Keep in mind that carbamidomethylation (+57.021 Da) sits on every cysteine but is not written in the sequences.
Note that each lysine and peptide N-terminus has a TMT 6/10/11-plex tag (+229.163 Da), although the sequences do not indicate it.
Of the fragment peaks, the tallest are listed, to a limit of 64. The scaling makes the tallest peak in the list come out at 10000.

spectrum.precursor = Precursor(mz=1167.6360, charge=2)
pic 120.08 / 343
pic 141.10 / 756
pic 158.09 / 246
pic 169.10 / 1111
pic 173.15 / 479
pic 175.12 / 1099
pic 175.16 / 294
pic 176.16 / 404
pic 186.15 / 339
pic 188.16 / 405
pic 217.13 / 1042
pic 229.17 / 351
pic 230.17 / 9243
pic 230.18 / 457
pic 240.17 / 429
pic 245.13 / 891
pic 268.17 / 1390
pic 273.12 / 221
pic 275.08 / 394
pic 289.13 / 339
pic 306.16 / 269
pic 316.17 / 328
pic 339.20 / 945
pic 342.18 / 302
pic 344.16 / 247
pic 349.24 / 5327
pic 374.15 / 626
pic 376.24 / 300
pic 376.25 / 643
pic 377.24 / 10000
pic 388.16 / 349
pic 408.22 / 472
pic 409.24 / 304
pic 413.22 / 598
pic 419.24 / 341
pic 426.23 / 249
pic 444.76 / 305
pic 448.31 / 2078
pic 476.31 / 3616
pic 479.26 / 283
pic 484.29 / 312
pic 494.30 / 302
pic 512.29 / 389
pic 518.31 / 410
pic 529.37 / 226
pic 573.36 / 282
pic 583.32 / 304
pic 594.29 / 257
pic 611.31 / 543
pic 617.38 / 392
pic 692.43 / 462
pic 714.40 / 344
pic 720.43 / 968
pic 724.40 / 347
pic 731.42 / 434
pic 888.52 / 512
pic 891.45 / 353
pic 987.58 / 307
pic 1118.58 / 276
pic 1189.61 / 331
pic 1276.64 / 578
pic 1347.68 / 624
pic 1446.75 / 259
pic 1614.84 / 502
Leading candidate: FVPFPAVASANICNVVLMR
Certainty: 0.99
Alternative assignments: n/a
Modifications: only the fixed ones
Elemental formula: C104[13C]4H173N26[15N]O26S2
Calculated monoisotopic mass: 2333.2591 Da
Intensity explained: 87%
Bond coverage: 16 of 18
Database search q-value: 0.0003
From protein: Sideroflexin-5 (Sfxn5, Q8CFD0)
Position in protein: 204-222
Species: Rattus norvegicus
Observed mass: 2333.257 Da
Order taken from the database: P5-A6, N11-I12
Peak annotations: 120.08 -> imm F; 141.10 -> int PA-CO; 158.09 -> y1-NH3; 169.10 -> int PA; 175.12 -> y1; 217.13 -> int PF-CO; 230.17 -> tag ion; 245.13 -> int PF; 268.17 -> int PAV; 273.12 -> int SAN; 275.08 -> int CN; 289.13 -> y2-NH3; 306.16 -> y2; 316.17 -> int FPA; 339.20 -> int PAVA; 342.18 -> int PFP; 344.16 -> int ASAN; 349.24 -> a1; 374.15 -> int CNV; 377.24 -> b1; 388.16 -> int NIC; 413.22 -> int PFPA; 419.24 -> y3; 426.23 -> int PAVAS; 448.31 -> a2; 476.31 -> b2; 512.29 -> int PFPAV; 518.31 -> y4; 573.36 -> b3; 583.32 -> int PFPAVA; 617.38 -> y5; 692.43 -> a4; 714.40 -> y6-NH3; 720.43 -> b4; 731.42 -> y6; 888.52 -> b6; 891.45 -> y7; 987.58 -> b7; 1118.58 -> y9; 1189.61 -> y10; 1276.64 -> y11; 1347.68 -> y12; 1446.75 -> y13; 1614.84 -> y15

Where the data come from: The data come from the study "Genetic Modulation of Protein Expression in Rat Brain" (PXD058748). This sample is of Rattus norvegicus origin. The sample: material: whole brain. Digestion of the proteins employed trypsin. Run on Orbitrap Fusion, fragmented with HCD.